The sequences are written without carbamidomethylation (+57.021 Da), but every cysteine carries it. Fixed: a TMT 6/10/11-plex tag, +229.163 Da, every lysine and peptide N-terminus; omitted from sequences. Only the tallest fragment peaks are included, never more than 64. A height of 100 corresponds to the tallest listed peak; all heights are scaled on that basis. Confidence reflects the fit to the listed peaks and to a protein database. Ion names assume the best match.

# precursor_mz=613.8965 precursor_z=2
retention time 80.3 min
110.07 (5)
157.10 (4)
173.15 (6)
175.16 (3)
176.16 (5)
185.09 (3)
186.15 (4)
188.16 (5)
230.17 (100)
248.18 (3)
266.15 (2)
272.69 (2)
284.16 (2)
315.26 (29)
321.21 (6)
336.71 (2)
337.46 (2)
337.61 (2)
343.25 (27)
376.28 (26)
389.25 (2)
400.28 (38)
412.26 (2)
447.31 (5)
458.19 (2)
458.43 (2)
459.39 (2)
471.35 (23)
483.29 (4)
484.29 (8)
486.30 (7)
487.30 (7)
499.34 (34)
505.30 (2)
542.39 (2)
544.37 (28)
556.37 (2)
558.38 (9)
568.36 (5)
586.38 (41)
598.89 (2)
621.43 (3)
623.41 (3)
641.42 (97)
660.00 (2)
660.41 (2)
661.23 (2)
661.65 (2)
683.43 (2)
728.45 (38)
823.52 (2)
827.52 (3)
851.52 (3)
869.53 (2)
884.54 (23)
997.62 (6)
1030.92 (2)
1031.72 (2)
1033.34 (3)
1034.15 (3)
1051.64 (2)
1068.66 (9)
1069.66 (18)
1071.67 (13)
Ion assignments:
376.28 → y1+ +K
447.31 → y2+ +A
544.37 → y3+ +P
641.42 → y4+ +P
321.21 → y4++
728.45 → y5+ +S
827.52 → y6+ +V
884.54 → y7+ +G
343.25 → b1+ +I
400.28 → b2+ +G
499.34 → b3+ +V
586.38 → b4+ +S
683.43 → b5+ +P
851.52 → b7+ +PA
623.41 → y4-H2O+
568.36 → b4-H2O+
315.26 → a1+
471.35 → a3+
558.38 → a4+
823.52 → a7+
157.10 → int GV
185.09 → int SP
266.15 → int PPA
284.16 → int VSP
230.17 → tag ion
Match: IGVSPPAK
How sure: near certain, 99%
Runners-up: none
Modifications: only the fixed ones
Calculated monoisotopic mass: 1225.7800 Da
Precursor error: -1.3 ppm
Matched intensity: 78%
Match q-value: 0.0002
From protein: Serine protease 23 (Prss23, Q9D6X6)
Species: Mus musculus
Order taken from the database: none

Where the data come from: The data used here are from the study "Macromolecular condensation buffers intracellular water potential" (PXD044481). The specimen is from Mus musculus. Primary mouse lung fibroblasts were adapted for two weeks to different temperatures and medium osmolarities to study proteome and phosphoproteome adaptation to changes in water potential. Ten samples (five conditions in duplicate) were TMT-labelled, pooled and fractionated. Lysis in urea, Lys-C/trypsin digestion, TMT10plex labelling, pooled, basic pH reverse-phase fractionation into 18 fractions, nanoLC-MS/MS on Q Exactive Plus, data-dependent acquisition. Experimental condition: material: primary lung fibroblasts; tmt channels: control, hypoosmotic, hyperosmotic, low temperature, high temperature (duplicates) mixed in one run. Peptides were produced with trypsin as the protease. The technique used to fragment the peptides was HCD.